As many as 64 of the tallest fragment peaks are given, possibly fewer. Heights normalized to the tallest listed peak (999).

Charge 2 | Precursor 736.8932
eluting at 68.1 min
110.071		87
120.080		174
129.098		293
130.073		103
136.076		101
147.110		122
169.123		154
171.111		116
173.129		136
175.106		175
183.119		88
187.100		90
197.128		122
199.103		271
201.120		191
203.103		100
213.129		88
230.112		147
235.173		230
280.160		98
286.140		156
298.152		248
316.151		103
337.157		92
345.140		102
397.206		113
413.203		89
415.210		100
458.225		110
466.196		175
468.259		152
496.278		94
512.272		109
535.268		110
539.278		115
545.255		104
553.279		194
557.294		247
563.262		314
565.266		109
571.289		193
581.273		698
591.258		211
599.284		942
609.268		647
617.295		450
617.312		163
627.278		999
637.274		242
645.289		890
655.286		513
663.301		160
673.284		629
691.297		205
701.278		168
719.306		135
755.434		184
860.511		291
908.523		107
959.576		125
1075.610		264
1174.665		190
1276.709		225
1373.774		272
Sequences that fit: no peptide assigned

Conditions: Proteolysis: trypsin.